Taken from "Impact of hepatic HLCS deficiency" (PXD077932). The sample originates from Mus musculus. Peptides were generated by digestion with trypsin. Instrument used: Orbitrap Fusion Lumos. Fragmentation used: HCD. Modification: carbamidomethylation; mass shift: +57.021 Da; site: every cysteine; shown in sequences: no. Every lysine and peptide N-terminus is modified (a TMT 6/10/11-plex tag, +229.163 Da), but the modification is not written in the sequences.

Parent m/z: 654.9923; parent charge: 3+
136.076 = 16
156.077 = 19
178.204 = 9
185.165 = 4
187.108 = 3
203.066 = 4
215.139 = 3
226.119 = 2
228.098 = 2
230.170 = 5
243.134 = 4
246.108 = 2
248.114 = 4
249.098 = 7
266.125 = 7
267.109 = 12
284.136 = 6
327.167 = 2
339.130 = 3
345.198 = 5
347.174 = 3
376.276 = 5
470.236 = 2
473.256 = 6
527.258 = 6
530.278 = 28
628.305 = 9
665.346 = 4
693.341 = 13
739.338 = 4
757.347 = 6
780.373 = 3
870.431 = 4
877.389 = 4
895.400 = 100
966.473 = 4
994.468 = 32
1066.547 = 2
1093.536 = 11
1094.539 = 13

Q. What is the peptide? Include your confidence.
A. DQGYSDVVLETGSVQH
Confidence in the match: 99%

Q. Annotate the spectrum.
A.
* 156.077 = y1+
* 284.136 = y2+
* 470.236 = y4+
* 527.258 = y5+
* 628.305 = y6+
* 757.347 = y7+
* 870.431 = y8+
* 345.198 = b1+
* 473.256 = b2+
* 530.278 = b3+
* 693.341 = b4+
* 780.373 = b5+
* 895.400 = b6+
* 994.468 = b7+
* 1093.536 = b8+
* 266.125 = y2-H2O+
* 267.109 = y2-NH3+
* 739.338 = y7-H2O+
* 877.389 = b6-H2O+
* 665.346 = a4+
* 966.473 = a7+
* 187.108 = int. SV
* 203.066 = int. SD
* 215.139 = int. LE-CO
* 228.098 = int. TGS-H2O
* 243.134 = int. LE
* 246.108 = int. TGS
* 136.076 = immonium Y
* 230.170 = cleaved tag
* 1094.539 = b8+ iso1